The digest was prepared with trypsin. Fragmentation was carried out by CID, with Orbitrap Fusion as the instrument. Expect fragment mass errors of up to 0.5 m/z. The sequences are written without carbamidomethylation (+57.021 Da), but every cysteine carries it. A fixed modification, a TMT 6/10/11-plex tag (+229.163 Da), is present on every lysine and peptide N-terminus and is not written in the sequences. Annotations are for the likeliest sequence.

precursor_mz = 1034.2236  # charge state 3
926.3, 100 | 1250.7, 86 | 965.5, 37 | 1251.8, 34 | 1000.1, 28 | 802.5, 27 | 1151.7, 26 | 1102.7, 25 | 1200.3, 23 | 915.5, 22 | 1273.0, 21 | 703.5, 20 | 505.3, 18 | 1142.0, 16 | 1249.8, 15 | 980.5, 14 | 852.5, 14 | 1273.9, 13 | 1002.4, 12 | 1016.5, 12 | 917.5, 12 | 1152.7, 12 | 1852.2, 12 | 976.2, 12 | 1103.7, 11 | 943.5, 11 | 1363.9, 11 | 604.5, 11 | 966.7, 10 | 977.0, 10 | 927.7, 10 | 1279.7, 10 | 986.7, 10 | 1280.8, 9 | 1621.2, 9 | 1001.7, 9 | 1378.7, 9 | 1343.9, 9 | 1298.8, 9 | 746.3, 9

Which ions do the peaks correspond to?
604.5 -> y3 | 703.5 -> y4 | 802.5 -> y5 | 1102.7 -> y8 | 1273.0 -> y10 | 1343.9 -> y11 | 926.3 -> y16(2+) | 852.5 -> b6 | 965.5 -> b7 | 1151.7 -> b8 | 1250.7 -> b9 | 943.5 -> b16(2+) | 1000.1 -> b17(2+) | 505.3 -> y2 or b3 | 1298.8 -> y22(2+) or b23(2+) | 966.7 -> b7 isotope | 1103.7 -> y8 isotope | 1152.7 -> b8 isotope | 1251.8 -> b9 isotope | 1273.9 -> y10 isotope

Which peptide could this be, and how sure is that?
MSGFEALWVPGTDHAGIATQVVVEK (prob. 0.99)